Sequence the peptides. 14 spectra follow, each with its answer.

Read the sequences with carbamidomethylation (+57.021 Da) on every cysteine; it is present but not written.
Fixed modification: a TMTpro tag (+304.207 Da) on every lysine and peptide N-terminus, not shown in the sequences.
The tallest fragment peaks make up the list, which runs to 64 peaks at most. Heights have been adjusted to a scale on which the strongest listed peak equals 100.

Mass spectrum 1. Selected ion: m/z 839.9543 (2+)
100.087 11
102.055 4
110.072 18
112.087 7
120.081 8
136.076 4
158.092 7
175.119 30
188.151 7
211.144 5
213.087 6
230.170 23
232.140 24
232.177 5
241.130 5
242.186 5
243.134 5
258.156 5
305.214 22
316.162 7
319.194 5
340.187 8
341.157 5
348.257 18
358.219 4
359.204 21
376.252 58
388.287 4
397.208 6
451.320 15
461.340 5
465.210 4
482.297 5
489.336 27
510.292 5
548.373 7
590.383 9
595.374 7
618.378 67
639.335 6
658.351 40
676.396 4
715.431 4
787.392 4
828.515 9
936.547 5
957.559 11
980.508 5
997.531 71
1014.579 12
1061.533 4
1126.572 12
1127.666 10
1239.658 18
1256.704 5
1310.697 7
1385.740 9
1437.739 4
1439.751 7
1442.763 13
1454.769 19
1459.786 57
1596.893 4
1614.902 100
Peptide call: ALEPLEGLETM[Oxidation]R (very strong)
Organism: Homo sapiens | Measured neutral mass: 1677.894 Da
Annotated peaks: 175.119 [y1] | 1061.533 [y9] | 376.252 [b1] | 489.336 [b2] | 618.378 [b3] | 715.431 [b4] | 828.515 [b5] | 957.559 [b6] | 1014.579 [b7] | 1127.666 [b8] | 1256.704 [b9] | 158.092 [y1-17] | 258.156 [y2-64] | 359.204 [y3-64] | 658.351 [y6-64] | 787.392 [y7-64] | 997.531 [y9-64] | 1126.572 [y10-64] | 1239.658 [y11-64] | 348.257 [a1] | 461.340 [a2] | 590.383 [a3] | 340.187 [internal-LEP] | 397.208 [internal-PLEG] | 510.292 [internal-PLEGL] | 639.335 [internal-PLEGLE] | 102.055 [imm E] | 112.087 [imm R-17] | 305.214 [intact tag]

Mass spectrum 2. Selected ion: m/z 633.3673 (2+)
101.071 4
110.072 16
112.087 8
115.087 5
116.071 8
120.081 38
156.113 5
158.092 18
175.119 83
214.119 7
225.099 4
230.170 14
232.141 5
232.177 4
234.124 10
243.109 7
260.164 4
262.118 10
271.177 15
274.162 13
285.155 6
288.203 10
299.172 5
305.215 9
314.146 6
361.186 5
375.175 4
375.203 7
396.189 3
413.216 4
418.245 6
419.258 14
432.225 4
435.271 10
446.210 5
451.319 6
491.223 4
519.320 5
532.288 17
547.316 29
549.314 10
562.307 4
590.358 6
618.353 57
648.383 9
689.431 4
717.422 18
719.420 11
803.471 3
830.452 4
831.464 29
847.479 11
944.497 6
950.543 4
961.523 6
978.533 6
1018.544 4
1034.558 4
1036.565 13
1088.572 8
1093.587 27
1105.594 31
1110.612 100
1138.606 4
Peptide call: NQAVNFLR (very strong)
Organism: Homo sapiens | Measured neutral mass: 1264.720 Da
Annotated peaks: 175.119 [y1] | 288.203 [y2] | 435.271 [y3] | 549.314 [y4] | 648.383 [y5] | 719.420 [y6] | 847.479 [y7] | 419.258 [b1] | 547.316 [b2] | 618.353 [b3] | 717.422 [b4] | 831.464 [b5] | 978.533 [b6] | 158.092 [y1-17] | 271.177 [y2-17] | 418.245 [y3-17] | 532.288 [y4-17] | 830.452 [y7-17] | 519.320 [a2] | 590.358 [a3] | 689.431 [a4] | 803.471 [a5] | 950.543 [a6] | 214.119 [internal-VN] | 234.124 [internal-NF-28] | 262.118 [internal-NF] | 285.155 [internal-AVN] | 299.172 [internal-QAV] | 361.186 [internal-VNF] | 375.203 [internal-NFL] | 413.216 [internal-QAVN] | 432.225 [internal-AVNF] | 101.071 [imm Q] | 112.087 [imm R-17] | 120.081 [imm F] | 305.215 [intact tag]

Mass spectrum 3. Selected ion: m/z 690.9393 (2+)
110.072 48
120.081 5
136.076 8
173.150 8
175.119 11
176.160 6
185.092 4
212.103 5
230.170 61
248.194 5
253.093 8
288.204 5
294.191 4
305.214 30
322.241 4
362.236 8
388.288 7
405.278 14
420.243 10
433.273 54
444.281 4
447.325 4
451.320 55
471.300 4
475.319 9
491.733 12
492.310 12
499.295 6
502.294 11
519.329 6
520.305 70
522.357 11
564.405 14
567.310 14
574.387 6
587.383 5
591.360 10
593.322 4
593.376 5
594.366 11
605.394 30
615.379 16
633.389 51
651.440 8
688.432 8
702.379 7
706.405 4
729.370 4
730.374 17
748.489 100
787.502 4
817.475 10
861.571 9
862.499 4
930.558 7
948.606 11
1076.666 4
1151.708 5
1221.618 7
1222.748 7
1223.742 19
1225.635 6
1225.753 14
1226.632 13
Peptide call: QSLPSLK (very strong)
Organism: Homo sapiens | Measured neutral mass: 1379.864 Da
Annotated peaks: 451.320 [y1] | 564.405 [y2] | 651.440 [y3] | 748.489 [y4] | 861.571 [y5] | 948.606 [y6] | 433.273 [b1] | 520.305 [b2] | 633.389 [b3] | 817.475 [b5] | 930.558 [b6] | 502.294 [b2-18] | 615.379 [b3-18] | 405.278 [a1] | 492.310 [a2] | 605.394 [a3] | 185.092 [internal-PS] | 305.214 [intact tag]

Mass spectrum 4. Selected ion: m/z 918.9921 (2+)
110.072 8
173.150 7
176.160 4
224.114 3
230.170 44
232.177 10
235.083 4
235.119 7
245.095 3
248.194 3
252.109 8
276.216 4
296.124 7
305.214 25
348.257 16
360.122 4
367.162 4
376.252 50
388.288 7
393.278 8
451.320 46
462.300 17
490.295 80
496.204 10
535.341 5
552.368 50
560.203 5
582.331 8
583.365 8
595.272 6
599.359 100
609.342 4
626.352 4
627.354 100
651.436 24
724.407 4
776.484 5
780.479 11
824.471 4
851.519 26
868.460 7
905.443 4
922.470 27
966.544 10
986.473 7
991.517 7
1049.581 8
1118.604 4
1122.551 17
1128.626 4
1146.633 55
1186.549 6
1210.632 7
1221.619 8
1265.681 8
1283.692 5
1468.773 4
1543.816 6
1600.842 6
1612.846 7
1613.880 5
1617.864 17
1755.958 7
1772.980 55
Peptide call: ANHPM[Oxidation]DAEVTK (very strong)
Organism: Homo sapiens | Measured neutral mass: 1835.970 Da
Annotated peaks: 451.320 [y1] | 552.368 [y2] | 651.436 [y3] | 780.479 [y4] | 851.519 [y5] | 966.544 [y6] | 1210.632 [y8] | 376.252 [b1] | 490.295 [b2] | 627.354 [b3] | 724.407 [b4] | 986.473 [b6] | 1186.549 [b8] | 535.341 [y2-17] | 1049.581 [y7-64] | 1146.633 [y8-64] | 1283.692 [y9-64] | 609.342 [b3-18] | 922.470 [b6-64] | 1122.551 [b8-64] | 1221.619 [b9-64] | 348.257 [a1] | 462.300 [a2] | 599.359 [a3] | 224.114 [internal-NH-28] | 235.119 [internal-HP] | 245.095 [internal-PM[Oxidation]] | 252.109 [internal-NH] | 360.122 [internal-PM[Oxidation]D] | 560.203 [internal-PM[Oxidation]DAE] | 110.072 [imm H] | 305.214 [intact tag]

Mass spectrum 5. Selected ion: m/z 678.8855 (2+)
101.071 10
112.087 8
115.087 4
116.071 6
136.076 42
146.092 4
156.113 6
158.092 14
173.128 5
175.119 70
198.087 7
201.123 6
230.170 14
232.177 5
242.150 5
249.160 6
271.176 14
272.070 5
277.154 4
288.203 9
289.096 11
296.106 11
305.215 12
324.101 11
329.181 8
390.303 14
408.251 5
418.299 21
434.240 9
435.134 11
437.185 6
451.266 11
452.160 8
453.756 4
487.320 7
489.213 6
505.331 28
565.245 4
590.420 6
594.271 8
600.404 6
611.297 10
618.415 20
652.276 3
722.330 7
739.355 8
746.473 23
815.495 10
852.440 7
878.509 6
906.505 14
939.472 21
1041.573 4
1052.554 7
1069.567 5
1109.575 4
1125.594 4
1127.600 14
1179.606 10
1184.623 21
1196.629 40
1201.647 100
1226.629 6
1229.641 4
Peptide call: LSIQCYLR (very strong)
Organism: Homo sapiens | Measured neutral mass: 1355.756 Da
Annotated peaks: 175.119 [y1] | 288.203 [y2] | 451.266 [y3] | 611.297 [y4] | 739.355 [y5] | 852.440 [y6] | 939.472 [y7] | 418.299 [b1] | 505.331 [b2] | 618.415 [b3] | 746.473 [b4] | 906.505 [b5] | 1069.567 [b6] | 158.092 [y1-17] | 271.176 [y2-17] | 434.240 [y3-17] | 594.271 [y4-17] | 722.330 [y5-17] | 487.320 [b2-18] | 600.404 [b3-18] | 390.303 [a1] | 590.420 [a3] | 878.509 [a5] | 1041.573 [a6] | 173.128 [internal-SI-28] | 201.123 [internal-SI] | 242.150 [internal-IQ] | 249.160 [internal-YL-28] | 277.154 [internal-YL] | 289.096 [internal-QC] | 296.106 [internal-CY-28] | 324.101 [internal-CY] | 329.181 [internal-SIQ] | 437.185 [internal-CYL] | 452.160 [internal-QCY] | 489.213 [internal-SIQC] | 565.245 [internal-IQCY] | 101.071 [imm Q] | 112.087 [imm R-17] | 136.076 [imm Y] | 305.215 [intact tag]

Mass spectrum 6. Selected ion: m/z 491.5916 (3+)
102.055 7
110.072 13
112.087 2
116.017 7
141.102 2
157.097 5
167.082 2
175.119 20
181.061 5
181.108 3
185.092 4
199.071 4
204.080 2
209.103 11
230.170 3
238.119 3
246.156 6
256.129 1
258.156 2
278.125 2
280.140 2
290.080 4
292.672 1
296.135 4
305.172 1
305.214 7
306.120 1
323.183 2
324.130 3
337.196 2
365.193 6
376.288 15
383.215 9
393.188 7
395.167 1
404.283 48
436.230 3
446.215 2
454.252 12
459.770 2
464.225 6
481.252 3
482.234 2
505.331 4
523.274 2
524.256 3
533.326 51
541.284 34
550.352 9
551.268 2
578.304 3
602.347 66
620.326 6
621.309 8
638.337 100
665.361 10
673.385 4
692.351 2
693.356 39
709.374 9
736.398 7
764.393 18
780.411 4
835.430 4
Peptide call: VECAAPSAHAR (very strong)
Organism: Homo sapiens | Measured neutral mass: 1471.753 Da
Annotated peaks: 175.119 [y1] | 246.156 [y2] | 383.215 [y3] | 454.252 [y4] | 541.284 [y5] | 638.337 [y6] | 709.374 [y7] | 780.411 [y8] | 404.283 [b1] | 533.326 [b2] | 693.356 [b3] | 764.393 [b4] | 835.430 [b5] | 523.274 [y5-18] | 524.256 [y5-17] | 620.326 [y6-18] | 621.309 [y6-17] | 692.351 [y7-17] | 376.288 [a1] | 505.331 [a2] | 665.361 [a3] | 736.398 [a4] | 157.097 [internal-PS-28] | 167.082 [internal-PS-18] | 181.108 [internal-AH-28] | 185.092 [internal-PS] | 209.103 [internal-AH] | 238.119 [internal-APS-18] | 256.129 [internal-APS] | 278.125 [internal-SAH-18] | 280.140 [internal-AHA] | 290.080 [internal-EC] | 296.135 [internal-SAH] | 393.188 [internal-PSAH] | 464.225 [internal-PSAHA] | 102.055 [imm E] | 110.072 [imm H] | 112.087 [imm R-17] | 305.214 [intact tag]

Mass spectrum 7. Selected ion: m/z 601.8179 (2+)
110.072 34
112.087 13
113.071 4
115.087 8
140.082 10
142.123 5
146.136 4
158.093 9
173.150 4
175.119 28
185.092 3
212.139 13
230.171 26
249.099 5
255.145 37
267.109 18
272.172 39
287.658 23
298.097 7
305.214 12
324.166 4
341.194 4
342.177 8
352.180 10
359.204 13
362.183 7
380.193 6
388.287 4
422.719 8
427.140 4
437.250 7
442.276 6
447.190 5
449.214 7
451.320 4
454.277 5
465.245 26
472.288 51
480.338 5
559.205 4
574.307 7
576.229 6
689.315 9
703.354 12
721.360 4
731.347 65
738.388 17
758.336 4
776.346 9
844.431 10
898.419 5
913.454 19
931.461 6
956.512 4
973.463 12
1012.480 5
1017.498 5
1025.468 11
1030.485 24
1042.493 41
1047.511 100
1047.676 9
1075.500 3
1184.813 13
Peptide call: CHELSPR (very strong)
Organism: Homo sapiens | Measured neutral mass: 1201.621 Da
Annotated peaks: 175.119 [y1] | 272.172 [y2] | 359.204 [y3] | 472.288 [y4] | 738.388 [y6] | 465.245 [b1] | 731.347 [b3] | 844.431 [b4] | 422.719 [b4^2] | 931.461 [b5] | 158.093 [y1-17] | 255.145 [y2-17] | 341.194 [y3-18] | 342.177 [y3-17] | 454.277 [y4-18] | 721.360 [y6-17] | 913.454 [b5-18] | 437.250 [a1] | 574.307 [a2] | 703.354 [a3] | 185.092 [internal-SP] | 249.099 [internal-HE-18] | 267.109 [internal-HE] | 362.183 [internal-HEL-18] | 380.193 [internal-HEL] | 110.072 [imm H] | 112.087 [imm R-17] | 305.214 [intact tag]

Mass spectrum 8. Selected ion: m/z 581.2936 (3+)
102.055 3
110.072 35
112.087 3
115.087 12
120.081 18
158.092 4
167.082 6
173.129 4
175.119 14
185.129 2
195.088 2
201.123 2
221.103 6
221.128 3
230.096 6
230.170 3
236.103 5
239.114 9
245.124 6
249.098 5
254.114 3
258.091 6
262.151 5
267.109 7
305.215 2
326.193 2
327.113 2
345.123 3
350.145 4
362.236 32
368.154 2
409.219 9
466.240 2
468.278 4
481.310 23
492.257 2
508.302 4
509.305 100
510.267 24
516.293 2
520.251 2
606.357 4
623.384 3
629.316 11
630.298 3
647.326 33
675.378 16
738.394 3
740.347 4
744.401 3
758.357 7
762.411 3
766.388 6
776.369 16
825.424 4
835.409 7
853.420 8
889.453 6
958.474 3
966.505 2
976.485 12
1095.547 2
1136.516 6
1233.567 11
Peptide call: GFPCSLEHTFSR (very strong)
Organism: Homo sapiens | Measured neutral mass: 1740.859 Da
Annotated peaks: 175.119 [y1] | 262.151 [y2] | 409.219 [y3] | 510.267 [y4] | 647.326 [y5] | 776.369 [y6] | 889.453 [y7] | 976.485 [y8] | 1136.516 [y9] | 1233.567 [y10] | 362.236 [b1] | 509.305 [b2] | 606.357 [b3] | 766.388 [b4] | 853.420 [b5] | 966.505 [b6] | 1095.547 [b7] | 158.092 [y1-17] | 245.124 [y2-17] | 492.257 [y4-18] | 629.316 [y5-18] | 630.298 [y5-17] | 758.357 [y6-18] | 958.474 [y8-18] | 835.409 [b5-18] | 481.310 [a2] | 738.394 [a4] | 825.424 [a5] | 173.129 [internal-SL-28] | 201.123 [internal-SL] | 221.103 [internal-HT-18] | 230.096 [internal-PC-28] | 239.114 [internal-HT] | 249.098 [internal-EH-18] | 258.091 [internal-PC] | 267.109 [internal-EH] | 327.113 [internal-PCS-18] | 345.123 [internal-PCS] | 350.145 [internal-EHT-18] | 368.154 [internal-EHT] | 102.055 [imm E] | 110.072 [imm H] | 112.087 [imm R-17] | 120.081 [imm F] | 305.215 [intact tag]

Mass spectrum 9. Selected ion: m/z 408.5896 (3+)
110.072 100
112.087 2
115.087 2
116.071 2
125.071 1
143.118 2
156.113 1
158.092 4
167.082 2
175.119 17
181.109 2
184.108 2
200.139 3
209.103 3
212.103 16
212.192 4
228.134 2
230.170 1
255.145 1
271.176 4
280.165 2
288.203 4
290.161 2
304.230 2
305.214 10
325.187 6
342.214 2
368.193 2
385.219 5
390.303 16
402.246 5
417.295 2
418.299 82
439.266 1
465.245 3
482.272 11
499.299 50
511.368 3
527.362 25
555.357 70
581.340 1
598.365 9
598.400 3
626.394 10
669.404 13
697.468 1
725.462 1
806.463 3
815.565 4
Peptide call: LHAVPNLR (very strong)
Organism: Homo sapiens | Measured neutral mass: 1222.747 Da
Annotated peaks: 175.119 [y1] | 288.203 [y2] | 402.246 [y3] | 499.299 [y4] | 598.365 [y5] | 669.404 [y6] | 806.463 [y7] | 418.299 [b1] | 555.357 [b2] | 626.394 [b3] | 725.462 [b4] | 158.092 [y1-17] | 271.176 [y2-17] | 385.219 [y3-17] | 482.272 [y4-17] | 581.340 [y5-17] | 390.303 [a1] | 527.362 [a2] | 598.400 [a3] | 697.468 [a4] | 181.109 [internal-HA-28] | 184.108 [internal-PN-28] | 200.139 [internal-NL-28] | 209.103 [internal-HA] | 212.103 [internal-PN] | 228.134 [internal-NL] | 325.187 [internal-PNL] | 110.072 [imm H] | 112.087 [imm R-17] | 305.214 [intact tag]

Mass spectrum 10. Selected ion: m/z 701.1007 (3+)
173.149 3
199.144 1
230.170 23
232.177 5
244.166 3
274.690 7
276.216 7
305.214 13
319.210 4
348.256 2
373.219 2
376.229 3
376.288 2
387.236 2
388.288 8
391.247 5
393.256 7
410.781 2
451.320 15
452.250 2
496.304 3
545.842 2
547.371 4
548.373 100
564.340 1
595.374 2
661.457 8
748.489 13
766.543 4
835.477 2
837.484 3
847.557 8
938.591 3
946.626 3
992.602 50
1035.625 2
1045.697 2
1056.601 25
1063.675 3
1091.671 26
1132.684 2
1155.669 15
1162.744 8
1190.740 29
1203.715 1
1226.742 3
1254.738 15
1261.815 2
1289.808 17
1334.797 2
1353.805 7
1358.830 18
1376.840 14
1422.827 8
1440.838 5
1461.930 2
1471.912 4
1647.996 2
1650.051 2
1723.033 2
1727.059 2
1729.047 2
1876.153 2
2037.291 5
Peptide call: M[Oxidation]KGDVVVSLPK (very strong)
Organism: Homo sapiens | Measured neutral mass: 2100.280 Da
Annotated peaks: 451.320 [y1] | 548.373 [y2] | 274.690 [y2^2] | 661.457 [y3] | 748.489 [y4] | 847.557 [y5] | 946.626 [y6] | 1045.697 [y7] | 1650.051 [y10] | 452.250 [b1] | 1056.601 [b4] | 1155.669 [b5] | 1254.738 [b6] | 1353.805 [b7] | 1440.838 [b8] | 992.602 [b4-64] | 1091.671 [b5-64] | 1190.740 [b6-64] | 1289.808 [b7-64] | 1376.840 [b8-64] | 1422.827 [b8-18] | 1226.742 [a6] | 199.144 [internal-VV] | 305.214 [intact tag]

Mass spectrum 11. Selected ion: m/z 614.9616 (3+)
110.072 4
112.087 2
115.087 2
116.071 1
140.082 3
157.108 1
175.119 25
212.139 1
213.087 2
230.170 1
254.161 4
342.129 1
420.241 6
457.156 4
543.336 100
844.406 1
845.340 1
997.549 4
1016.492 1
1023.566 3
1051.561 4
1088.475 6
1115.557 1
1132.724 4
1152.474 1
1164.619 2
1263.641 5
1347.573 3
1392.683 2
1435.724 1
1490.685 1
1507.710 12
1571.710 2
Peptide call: DSRPM[Oxidation]AHPDEDPR (strong)
Organism: Homo sapiens | Measured neutral mass: 1841.863 Da
Annotated peaks: 175.119 [y1] | 420.241 [b1] | 1115.557 [b7] | 1571.710 [b11] | 157.108 [y1-18] | 254.161 [y2-18] | 1051.561 [b7-64] | 1263.641 [b9-64] | 1392.683 [b10-64] | 1507.710 [b11-64] | 110.072 [imm H] | 112.087 [imm R-17]

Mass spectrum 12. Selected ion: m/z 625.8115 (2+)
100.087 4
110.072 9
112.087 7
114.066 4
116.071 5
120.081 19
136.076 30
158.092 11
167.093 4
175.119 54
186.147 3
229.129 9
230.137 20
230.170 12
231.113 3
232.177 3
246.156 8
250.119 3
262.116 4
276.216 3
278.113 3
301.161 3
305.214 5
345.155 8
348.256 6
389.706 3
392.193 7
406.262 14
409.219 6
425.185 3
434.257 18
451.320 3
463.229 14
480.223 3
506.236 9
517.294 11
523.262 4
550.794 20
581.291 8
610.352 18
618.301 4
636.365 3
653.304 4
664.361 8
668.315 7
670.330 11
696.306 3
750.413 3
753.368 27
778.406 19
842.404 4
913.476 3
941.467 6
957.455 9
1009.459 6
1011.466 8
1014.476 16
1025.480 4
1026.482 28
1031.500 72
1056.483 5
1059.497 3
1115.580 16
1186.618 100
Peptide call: EM[Oxidation]FNYAR (very strong)
Organism: Homo sapiens | Measured neutral mass: 1249.608 Da
Annotated peaks: 175.119 [y1] | 246.156 [y2] | 409.219 [y3] | 523.262 [y4] | 670.330 [y5] | 434.257 [b1] | 581.291 [b2] | 842.404 [b4] | 158.092 [y1-17] | 229.129 [y2-17] | 392.193 [y3-17] | 506.236 [y4-17] | 653.304 [y5-17] | 753.368 [y6-64] | 517.294 [b2-64] | 664.361 [b3-64] | 778.406 [b4-64] | 941.467 [b5-64] | 406.262 [a1] | 425.185 [internal-FNY] | 112.087 [imm R-17] | 120.081 [imm F] | 136.076 [imm Y] | 305.214 [intact tag]

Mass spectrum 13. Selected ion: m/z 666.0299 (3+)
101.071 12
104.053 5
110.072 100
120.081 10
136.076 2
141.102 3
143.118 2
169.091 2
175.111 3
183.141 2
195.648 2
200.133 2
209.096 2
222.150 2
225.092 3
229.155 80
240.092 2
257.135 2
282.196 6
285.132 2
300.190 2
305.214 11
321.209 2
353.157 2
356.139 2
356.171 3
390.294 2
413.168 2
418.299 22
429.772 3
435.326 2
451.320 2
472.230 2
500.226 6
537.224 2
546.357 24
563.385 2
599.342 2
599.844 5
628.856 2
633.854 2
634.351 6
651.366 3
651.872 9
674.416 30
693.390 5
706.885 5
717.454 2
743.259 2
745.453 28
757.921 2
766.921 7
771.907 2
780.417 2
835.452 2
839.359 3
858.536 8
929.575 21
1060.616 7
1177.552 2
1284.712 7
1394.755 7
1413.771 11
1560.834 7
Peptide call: LQQAIAMHSQFHAPL (very strong)
Organism: Homo sapiens | Measured neutral mass: 1995.068 Da
Annotated peaks: 229.155 [y2] | 300.190 [y3] | 418.299 [b1] | 546.357 [b2] | 674.416 [b3] | 745.453 [b4] | 858.536 [b5] | 929.575 [b6] | 1060.616 [b7] | 599.342 [b8^2] | 1284.712 [b9] | 706.885 [b10^2] | 780.417 [b11^2] | 633.854 [b9-18^2] | 1394.755 [b10-18] | 771.907 [b11-17^2] | 717.454 [a4] | 353.157 [internal-HSQ] | 356.139 [internal-MHS] | 356.171 [internal-FHA] | 500.226 [internal-HSQF] | 101.071 [imm Q] | 104.053 [imm M] | 110.072 [imm H] | 120.081 [imm F] | 305.214 [intact tag]

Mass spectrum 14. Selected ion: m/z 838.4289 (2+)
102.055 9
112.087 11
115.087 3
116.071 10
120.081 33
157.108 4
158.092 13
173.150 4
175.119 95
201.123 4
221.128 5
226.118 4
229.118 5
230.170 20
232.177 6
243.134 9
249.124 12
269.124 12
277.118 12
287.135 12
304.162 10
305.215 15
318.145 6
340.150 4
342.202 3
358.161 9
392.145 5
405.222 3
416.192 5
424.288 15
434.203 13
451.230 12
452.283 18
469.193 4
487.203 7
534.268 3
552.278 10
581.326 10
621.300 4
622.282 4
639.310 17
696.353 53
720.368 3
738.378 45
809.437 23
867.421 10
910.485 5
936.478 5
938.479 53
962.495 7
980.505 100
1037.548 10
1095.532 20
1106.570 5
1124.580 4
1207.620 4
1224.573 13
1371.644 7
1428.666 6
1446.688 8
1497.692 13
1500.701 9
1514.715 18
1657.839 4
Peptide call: FEDLEVSTFER (very strong)
Organism: Homo sapiens | Measured neutral mass: 1674.843 Da
Annotated peaks: 175.119 [y1] | 304.162 [y2] | 451.230 [y3] | 552.278 [y4] | 639.310 [y5] | 738.378 [y6] | 867.421 [y7] | 980.505 [y8] | 1095.532 [y9] | 1224.573 [y10] | 452.283 [b1] | 581.326 [b2] | 696.353 [b3] | 809.437 [b4] | 938.479 [b5] | 1037.548 [b6] | 1124.580 [b7] | 157.108 [y1-18] | 158.092 [y1-17] | 287.135 [y2-17] | 434.203 [y3-17] | 534.268 [y4-18] | 621.300 [y5-18] | 622.282 [y5-17] | 720.368 [y6-18] | 962.495 [y8-18] | 1106.570 [b7-18] | 1207.620 [b8-18] | 424.288 [a1] | 910.485 [a5] | 201.123 [internal-DL-28] | 221.128 [internal-TF-28] | 229.118 [internal-DL] | 243.134 [internal-LE] | 249.124 [internal-TF] | 277.118 [internal-FE] | 340.150 [internal-EDL-18] | 342.202 [internal-LEV] | 358.161 [internal-EDL] | 487.203 [internal-EDLE] | 102.055 [imm E] | 112.087 [imm R-17] | 120.081 [imm F] | 305.215 [intact tag]

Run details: The sample under study is from Homo sapiens. Enzymatic digestion was performed using trypsin.